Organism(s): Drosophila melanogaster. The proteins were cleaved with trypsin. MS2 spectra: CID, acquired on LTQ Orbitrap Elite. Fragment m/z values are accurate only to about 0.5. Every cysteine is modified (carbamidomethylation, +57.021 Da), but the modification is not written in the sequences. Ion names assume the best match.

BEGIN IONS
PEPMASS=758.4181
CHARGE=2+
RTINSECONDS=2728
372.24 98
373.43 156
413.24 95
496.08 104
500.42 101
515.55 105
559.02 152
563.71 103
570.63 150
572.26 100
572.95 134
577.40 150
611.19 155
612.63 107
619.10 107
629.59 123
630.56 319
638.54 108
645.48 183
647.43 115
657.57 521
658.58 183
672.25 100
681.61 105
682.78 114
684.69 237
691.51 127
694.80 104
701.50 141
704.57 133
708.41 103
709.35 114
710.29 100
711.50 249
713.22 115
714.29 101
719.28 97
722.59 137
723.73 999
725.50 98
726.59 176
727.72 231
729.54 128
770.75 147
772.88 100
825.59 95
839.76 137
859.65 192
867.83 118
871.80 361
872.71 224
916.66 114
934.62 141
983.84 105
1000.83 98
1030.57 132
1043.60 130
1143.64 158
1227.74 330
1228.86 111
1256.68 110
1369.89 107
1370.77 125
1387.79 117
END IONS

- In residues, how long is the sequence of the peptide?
  Length: 13 residues.

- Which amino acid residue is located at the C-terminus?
  The residue is lysine (K).

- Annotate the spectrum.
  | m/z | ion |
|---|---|
| 373.43 | y3 +LLK |
| 657.57 | y6 +GNI |
| 770.75 | y7 +I |
| 871.80 | y8 +T |
| 1227.74 | y11 +NNQ |
| 1387.79 | y12 +C |
| 694.80 | y12²⁺ |
| 645.48 | b5 |
| 859.65 | b7 +TI |
| 916.66 | b8 +G |
| 1030.57 | b9 +N |
| 1143.64 | b10 +I |
| 1256.68 | b11 +L |
| 1369.89 | b12 +L |
| 729.54 | b6-NH3 |
| 500.42 | b4-NH3 or y9²⁺ |
| 658.58 | y6 13C |
| 872.71 | y8 13C |
| 1228.86 | y11 13C |

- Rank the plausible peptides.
  KCNNQTIGNILLK (prob. 99%)

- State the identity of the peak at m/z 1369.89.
  The ion at m/z 1369.89 is b12, corresponding to the first 12 residues (KCNNQTIGNILL), charge 1+.

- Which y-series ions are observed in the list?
  y3, y6, y7, y8, y11 and y12.